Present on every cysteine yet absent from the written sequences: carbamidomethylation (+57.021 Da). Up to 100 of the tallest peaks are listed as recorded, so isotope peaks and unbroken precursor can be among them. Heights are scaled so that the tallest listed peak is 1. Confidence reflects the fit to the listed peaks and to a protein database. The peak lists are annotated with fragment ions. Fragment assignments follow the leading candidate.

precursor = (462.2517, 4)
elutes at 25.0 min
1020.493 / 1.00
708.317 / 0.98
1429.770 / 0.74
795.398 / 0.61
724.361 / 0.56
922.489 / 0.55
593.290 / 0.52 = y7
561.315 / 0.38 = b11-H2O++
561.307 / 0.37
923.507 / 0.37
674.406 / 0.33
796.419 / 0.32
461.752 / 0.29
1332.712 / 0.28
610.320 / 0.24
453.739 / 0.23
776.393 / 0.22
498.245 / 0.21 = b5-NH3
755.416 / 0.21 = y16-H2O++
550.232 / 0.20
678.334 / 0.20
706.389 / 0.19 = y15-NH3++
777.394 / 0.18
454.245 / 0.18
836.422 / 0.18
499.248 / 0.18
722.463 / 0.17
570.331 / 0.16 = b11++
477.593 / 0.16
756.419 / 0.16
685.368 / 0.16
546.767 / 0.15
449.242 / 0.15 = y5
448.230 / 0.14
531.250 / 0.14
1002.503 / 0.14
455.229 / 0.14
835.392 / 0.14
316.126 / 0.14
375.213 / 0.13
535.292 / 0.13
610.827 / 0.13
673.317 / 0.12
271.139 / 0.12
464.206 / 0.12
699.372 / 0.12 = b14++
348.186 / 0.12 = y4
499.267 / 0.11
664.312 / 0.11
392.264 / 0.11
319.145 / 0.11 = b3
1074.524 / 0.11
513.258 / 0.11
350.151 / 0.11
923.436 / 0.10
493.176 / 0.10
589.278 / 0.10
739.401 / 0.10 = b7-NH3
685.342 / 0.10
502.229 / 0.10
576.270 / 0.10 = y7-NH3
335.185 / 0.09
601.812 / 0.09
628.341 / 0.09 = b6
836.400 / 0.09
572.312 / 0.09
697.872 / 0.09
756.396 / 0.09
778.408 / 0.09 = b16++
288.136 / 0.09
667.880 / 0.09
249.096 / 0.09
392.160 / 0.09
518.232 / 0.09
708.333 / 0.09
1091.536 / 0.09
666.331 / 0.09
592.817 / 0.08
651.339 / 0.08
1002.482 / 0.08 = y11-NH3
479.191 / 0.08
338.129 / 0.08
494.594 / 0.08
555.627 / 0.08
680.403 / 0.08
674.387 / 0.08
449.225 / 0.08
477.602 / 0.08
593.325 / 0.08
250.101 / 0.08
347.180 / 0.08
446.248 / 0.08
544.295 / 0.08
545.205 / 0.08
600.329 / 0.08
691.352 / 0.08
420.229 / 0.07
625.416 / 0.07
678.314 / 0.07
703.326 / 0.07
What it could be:
#1 FGNVPLKAPSKNGSTGGSK	probable
Modifications: none; Chemical formula: C80H132N24O26; Calculated mass: 1844.9745 Da; Error: +1.7 ppm; Bonds covered: 7 of 18; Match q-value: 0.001; Protein match: Plasmid pRiA4b Orf3-like domain-containing protein (D1632_07360, A0A3M7L9I8); Position in protein: 126-144; Species: Chryseobacterium nematophagum; Measured neutral mass: 1844.978 Da; Stretches of unproven order: F1-N3, V4-L6, K7-K11, G13-S14, G17-K19

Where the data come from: This one is from Chryseobacterium nematophagum. The peptides result from digestion with trypsin. These spectra were measured on timsTOF HT.